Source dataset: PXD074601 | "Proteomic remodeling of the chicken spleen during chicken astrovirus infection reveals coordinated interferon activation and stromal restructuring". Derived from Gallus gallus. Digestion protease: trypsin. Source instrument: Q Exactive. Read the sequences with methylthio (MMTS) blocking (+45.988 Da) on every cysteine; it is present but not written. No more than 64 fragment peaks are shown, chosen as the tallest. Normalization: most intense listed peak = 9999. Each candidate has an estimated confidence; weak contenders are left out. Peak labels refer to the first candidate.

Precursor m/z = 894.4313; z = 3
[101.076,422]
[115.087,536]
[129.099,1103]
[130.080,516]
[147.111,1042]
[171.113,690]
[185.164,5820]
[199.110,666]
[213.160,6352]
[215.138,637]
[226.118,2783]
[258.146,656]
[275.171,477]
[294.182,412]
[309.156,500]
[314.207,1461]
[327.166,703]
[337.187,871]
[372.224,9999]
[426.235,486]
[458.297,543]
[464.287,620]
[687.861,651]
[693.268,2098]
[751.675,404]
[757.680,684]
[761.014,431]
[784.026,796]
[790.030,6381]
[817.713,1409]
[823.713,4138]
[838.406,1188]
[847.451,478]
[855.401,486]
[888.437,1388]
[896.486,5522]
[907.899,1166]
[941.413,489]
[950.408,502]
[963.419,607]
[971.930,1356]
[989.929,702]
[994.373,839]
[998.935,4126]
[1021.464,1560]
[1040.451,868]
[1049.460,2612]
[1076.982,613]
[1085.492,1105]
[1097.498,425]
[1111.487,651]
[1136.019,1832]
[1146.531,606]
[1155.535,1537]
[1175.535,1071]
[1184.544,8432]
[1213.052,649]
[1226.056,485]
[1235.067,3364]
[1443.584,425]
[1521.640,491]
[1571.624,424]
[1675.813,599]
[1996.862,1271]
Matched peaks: 147.111 y1, 275.171 y2, 372.224 y3, 693.268 y6, 994.373 y8, 1521.640 y13, 907.899 y15 2+, 971.930 y16 2+, 1021.464 y17 2+, 1085.492 y18 2+, 1136.019 y19 2+, 1184.544 y20 2+, 790.030 y20 3+, 1235.067 y21 2+, 823.713 y21 3+, 213.160 b2, 314.207 b3, 1155.535 b20 2+, 258.146 y2-NH3, 963.419 y16-NH3 2+, 1076.982 y18-NH3 2+, 1175.535 y20-H2O 2+, 1226.056 y21-H2O 2+, 1146.531 b20-H2O 2+, 185.164 a2, 171.113 TP-CO internal, 199.110 TP internal, 215.138 LT internal, 226.118 PQ internal, 309.156 PTQ-H2O internal, 327.166 PTQ internal, 426.235 PTQV internal
Matches:
- VLTPTQVQHRPTSIEWDGCDPQK | 99%
Mods: only the fixed ones
Chemical formula: C115H181N33O37S2
Monoisotopic mass: 2680.2738 Da
Mass error: -0.6 ppm
Bond coverage: 13 of 22
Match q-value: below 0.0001
Protein's organism: Gallus gallus
Precursor neutral mass: 2680.272 Da
Residues whose order the peaks leave open: V1-L2, H9-R10, P11-E15, W16-D17, G18-D20